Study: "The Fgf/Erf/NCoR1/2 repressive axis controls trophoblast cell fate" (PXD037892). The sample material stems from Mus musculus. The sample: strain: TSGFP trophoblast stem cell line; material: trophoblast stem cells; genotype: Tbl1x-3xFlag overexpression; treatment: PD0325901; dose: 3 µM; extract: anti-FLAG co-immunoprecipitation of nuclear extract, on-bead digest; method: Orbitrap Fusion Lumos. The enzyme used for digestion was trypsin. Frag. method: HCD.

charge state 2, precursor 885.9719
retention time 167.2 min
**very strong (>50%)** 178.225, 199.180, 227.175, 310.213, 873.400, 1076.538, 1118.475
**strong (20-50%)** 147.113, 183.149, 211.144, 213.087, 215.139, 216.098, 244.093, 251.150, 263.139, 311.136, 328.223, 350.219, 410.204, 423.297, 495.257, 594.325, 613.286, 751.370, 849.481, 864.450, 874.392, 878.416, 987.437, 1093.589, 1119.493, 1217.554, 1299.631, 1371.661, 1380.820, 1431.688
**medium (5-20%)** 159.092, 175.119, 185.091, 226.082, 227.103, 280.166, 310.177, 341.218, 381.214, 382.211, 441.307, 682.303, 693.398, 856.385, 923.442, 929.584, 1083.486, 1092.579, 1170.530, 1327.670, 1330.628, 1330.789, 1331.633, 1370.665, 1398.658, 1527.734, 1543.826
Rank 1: ILLTLVMNPYSYTDK - 99%
Modified residues: none
Chemical formula: C82H131N17O24S
Monoisotopic mass: 1769.9274 Da
Precursor mass error: +1.1 ppm
Backbone bonds with an ion: 9 of 14
Source protein: Nucleolar pre-ribosomal-associated protein 1 (Urb1, Q571H0)
Protein positions: 703-717
Protein's organism: Mus musculus
Precursor neutral mass: 1769.929 Da
Order not shown by the fragments: P9-Y10, S11-D14
Explained peaks: 147.113 y1, 199.180 a2, 227.175 b2, 310.213 LLT-H2O internal, 328.223 LLT internal, 423.297 b4-H2O, 441.307 b4, 613.286 y5, 856.385 y7-NH3, 873.400 y7, 987.437 y8, 1118.475 y9, 1217.554 y10, 1330.628 y11, 1331.633 y11 isotope, 1431.688 y12, 1527.734 y13-NH3
Further peaks fit a co-eluting peptide: NEGDDFGWGVVVNFSK (2+, m/z 885.41): 244.093 b2, 381.214 y3, 495.257 y4, 594.325 y5, 693.398 y6, 849.481 y8, 1092.579 y10